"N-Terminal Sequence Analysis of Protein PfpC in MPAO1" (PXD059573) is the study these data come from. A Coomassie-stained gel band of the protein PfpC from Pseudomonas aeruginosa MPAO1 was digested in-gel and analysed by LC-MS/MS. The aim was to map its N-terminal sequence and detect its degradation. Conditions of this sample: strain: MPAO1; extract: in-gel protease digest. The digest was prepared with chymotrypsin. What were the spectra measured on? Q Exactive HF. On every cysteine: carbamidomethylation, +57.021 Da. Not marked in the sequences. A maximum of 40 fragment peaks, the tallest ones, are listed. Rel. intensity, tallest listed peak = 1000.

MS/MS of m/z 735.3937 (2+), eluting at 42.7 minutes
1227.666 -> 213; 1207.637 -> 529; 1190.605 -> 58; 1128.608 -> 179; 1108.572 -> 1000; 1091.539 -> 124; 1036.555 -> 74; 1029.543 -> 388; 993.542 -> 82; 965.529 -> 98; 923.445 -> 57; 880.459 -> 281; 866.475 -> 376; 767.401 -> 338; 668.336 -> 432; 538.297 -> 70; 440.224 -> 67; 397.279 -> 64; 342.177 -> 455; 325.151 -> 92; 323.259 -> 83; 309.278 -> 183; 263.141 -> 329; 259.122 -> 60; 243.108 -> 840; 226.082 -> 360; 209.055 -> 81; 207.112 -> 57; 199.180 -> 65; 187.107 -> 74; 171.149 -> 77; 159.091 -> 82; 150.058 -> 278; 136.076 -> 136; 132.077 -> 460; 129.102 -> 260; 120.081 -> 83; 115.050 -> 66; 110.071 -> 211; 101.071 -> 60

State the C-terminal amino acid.
Residue: methionine (M).

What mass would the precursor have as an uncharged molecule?
It is 1468.773 Da, since (m/z − 1.00728) × 2 gives that value.

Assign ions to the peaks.
ion	m/z
b10	1108.572
b2	243.108
b11	1207.637
b3	342.177
int(PRADLD)	668.336
y9	1029.543
b2-NH3	226.082
y2	263.141
b8	880.459
y1	150.058
y11	1227.666
y10	1128.608
b10-NH3	1091.539
b3-NH3	325.151
b9	993.542
b5	538.297
int(PRAD)	440.224
imm(Q)	101.071
b11-NH3	1190.605

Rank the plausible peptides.
NQVVPRADLDVIM
How sure: 0.99

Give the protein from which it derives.
Ketol-acid reductoisomerase (NADP(+)) (ilvC, Q9HVA2), residues 114 to 126.

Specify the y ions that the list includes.
y1, y2, y9, y10 and y11.